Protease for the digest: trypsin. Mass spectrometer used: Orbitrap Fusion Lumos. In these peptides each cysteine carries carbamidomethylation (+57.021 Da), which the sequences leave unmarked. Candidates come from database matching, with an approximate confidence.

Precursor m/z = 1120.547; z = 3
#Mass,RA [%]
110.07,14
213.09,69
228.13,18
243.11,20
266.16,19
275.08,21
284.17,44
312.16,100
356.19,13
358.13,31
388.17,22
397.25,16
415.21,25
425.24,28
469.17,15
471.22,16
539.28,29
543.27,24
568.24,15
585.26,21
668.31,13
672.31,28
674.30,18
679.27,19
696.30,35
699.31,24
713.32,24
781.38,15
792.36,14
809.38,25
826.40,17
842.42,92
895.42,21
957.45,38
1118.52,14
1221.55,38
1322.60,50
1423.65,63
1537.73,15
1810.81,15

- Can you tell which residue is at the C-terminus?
  Lysine, written K.

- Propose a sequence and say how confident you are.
  LNQNDQLLSVPDVINCLTTTYDGLEQMHK - 99%

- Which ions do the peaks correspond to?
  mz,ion
110.07,imm H
213.09,PD internal
228.13,b2
243.11,NQ internal
266.16,y2-H2O
275.08,NC internal
284.17,y2
312.16,VPD internal
356.19,b3
358.13,QND internal
388.17,INC internal
397.25,LSVP internal
415.21,y3
425.24,PDVI internal
471.22,NDQL internal
539.28,PDVIN internal
543.27,y4
568.24,b5-NH3
585.26,b5
672.31,y5
696.30,b6-NH3
699.31,PDVINC internal
713.32,b6
809.38,b7-NH3
826.40,b7
842.42,y7
957.45,y8
1221.55,y10
1322.60,y11
1423.65,y12
1810.81,y15